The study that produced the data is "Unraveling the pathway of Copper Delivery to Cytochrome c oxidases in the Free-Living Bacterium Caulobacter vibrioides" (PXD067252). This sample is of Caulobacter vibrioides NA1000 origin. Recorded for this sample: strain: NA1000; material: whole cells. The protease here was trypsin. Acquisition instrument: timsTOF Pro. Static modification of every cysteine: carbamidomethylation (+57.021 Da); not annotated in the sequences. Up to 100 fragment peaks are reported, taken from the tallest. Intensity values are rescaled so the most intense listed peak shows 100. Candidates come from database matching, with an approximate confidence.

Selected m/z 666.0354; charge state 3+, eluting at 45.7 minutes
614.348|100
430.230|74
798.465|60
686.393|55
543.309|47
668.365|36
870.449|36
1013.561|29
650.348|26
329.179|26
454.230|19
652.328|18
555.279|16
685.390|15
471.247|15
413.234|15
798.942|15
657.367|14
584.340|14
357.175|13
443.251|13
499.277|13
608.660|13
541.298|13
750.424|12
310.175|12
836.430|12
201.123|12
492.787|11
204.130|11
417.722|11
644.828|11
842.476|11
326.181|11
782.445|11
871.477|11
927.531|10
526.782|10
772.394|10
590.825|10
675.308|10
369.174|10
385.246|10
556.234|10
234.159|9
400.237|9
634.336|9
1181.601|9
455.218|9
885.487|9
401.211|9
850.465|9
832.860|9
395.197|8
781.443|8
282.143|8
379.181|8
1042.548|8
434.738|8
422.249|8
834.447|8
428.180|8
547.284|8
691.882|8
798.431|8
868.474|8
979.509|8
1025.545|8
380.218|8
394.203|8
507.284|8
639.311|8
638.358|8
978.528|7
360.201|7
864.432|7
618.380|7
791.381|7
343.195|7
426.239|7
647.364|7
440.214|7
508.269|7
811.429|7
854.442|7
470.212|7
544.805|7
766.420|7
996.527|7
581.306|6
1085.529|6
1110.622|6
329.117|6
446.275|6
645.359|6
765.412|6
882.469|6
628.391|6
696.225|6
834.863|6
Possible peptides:
#1 TTPIQDTILSQLAALPEGK (near certain, 99%)
Molecular formula: C88H150N22O30 | Calculated mass: 1995.0888 Da | Error: -2.2 ppm | Intensity explained: 41% | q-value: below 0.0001 | Measured neutral mass: 1995.084 Da | Residues whose order the peaks leave open: T1-I4, D6-I8, S10-Q11, P16-E17, G18-K19
Interpreted peaks: y2+ (204.13), b3-H2O+ (282.14), int. LSQ (329.18), y7++ (343.20), int. IQD (357.18), b4+ (413.23), y4+ (430.23), int. PIQD (454.23), y10++ (507.28), b5+ (541.30), y5+ (543.31), y6+ (614.35), b6-NH3+ (639.31), y7-NH3+ (668.37), y7+ (685.39), y8-NH3+ (781.44), y8+ (798.47), b8+ (870.45), y10-NH3+ (996.53), y10+ (1013.56), b11-NH3+ (1181.60)